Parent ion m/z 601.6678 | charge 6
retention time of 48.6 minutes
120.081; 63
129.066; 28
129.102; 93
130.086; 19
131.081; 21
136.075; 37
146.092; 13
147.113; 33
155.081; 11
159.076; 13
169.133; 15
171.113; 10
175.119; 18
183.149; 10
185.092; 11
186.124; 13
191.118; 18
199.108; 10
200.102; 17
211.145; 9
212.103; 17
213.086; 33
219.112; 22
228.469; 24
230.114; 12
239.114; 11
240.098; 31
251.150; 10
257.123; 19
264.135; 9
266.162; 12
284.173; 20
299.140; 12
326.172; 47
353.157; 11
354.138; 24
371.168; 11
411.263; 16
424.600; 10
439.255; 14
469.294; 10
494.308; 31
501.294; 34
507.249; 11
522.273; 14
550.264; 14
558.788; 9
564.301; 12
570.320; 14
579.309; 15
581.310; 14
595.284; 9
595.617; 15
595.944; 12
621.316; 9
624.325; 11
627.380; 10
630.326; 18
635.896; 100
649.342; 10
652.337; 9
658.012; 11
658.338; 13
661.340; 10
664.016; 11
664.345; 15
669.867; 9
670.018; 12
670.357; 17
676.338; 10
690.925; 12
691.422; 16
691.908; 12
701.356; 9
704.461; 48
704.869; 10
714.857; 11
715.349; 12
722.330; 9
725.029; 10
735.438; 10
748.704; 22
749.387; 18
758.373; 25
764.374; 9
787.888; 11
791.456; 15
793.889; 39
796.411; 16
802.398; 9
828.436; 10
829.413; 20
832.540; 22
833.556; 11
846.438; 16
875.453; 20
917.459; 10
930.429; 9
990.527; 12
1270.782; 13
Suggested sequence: QQNPVVNNHIGGKGPPAPTTQAQPDLIKPLPLHK (high, 90%)
Formula: C161H262N48O46
Theoretical neutral mass: 3603.9638 Da
Explained intensity: 36%
Cleavages seen: 9 of 33
Source protein: Integrator complex subunit 6 (INTS6, Q9UL03)
Taxon: Homo sapiens
Precursor neutral mass: 3603.963 Da
Residues whose order the peaks leave open: P4-T20, A22-Q23, P24-I27, K28-L30, P31-L32
Marked peaks:
129.102  y1-H2O
130.086  y1-NH3
147.113  y1
239.114  b2-H2O
240.098  b2-NH3
257.123  b2
266.162  y2-H2O
284.173  y2
326.172  int PDL
353.157  b3-H2O
354.138  b3-NH3
371.168  b3
439.255  int PDLI
494.308  y4
507.249  b9-H2O²⁺
550.264  b5-NH3
627.380  y11-NH3²⁺
635.896  y11²⁺
661.340  int PVVNNH
670.018  b20³⁺
670.357  b20³⁺ 13C
690.925  y12-H2O²⁺
691.422  y12-NH3²⁺
735.438  y13²⁺
832.540  y7
846.438  b17-NH3²⁺
1270.782  y11

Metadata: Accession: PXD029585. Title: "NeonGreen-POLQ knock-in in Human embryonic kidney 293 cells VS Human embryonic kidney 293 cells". This one is from Homo sapiens. Recorded for this sample: strain: HEK-293T; material: nuclear extract; extract: mNeonGreen-Trap immunoprecipitation. Digestion: trypsin. MS2 spectra: HCD, acquired on Orbitrap Exploris 480.